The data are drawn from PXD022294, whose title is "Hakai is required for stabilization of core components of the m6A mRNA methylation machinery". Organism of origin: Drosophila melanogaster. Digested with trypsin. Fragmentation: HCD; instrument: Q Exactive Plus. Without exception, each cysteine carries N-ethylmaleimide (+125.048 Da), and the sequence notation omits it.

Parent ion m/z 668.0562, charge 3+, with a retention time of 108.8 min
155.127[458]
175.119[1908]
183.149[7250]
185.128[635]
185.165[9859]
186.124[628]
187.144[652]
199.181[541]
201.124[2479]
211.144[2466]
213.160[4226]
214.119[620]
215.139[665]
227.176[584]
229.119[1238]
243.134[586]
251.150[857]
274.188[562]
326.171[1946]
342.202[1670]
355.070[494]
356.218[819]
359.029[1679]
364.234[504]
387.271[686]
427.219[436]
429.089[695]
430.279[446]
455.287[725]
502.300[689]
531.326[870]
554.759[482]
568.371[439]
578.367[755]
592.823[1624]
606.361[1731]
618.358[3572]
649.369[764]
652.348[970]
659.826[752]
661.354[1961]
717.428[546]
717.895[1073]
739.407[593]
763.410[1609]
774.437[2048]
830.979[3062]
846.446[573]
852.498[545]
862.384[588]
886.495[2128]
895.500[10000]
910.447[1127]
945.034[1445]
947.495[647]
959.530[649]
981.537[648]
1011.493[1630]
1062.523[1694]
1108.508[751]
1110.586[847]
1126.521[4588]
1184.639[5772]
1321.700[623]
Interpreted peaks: y1 +R at 175.119, y4 +AAL at 430.279, y5 +T at 531.326, y6 +S at 618.358, y7 +V at 717.428, y9 +QN at 959.530, y11 +PQ at 1184.639, y11^2 at 592.823, y12 +H at 1321.700, y12^2 at 661.354, y13^2 +L at 717.895, y14^2 +L at 774.437, y15^2 +L at 830.979, y16^2 +E at 895.500, y17^2 +V at 945.034, b2 +LV at 213.160, b3 +E at 342.202, b4 +L at 455.287, b5 +L at 568.371, y12-H2O^2 at 652.348, y16-H2O^2 at 886.495, a2 at 185.165, int AL at 185.128, int NV-CO at 186.124, int LL-CO at 199.181, int VE-CO at 201.124, int NV at 214.119, int EL-CO at 215.139, int LL at 227.176, int VE at 229.119, int EL at 243.134, int LH at 251.150, int ELL at 356.218, int LLH at 364.234
Interpretation: LVELLLHPQQNVSTAALR - tentative, 50% or LVELLIHPQQNVSTAALR - tentative, 50%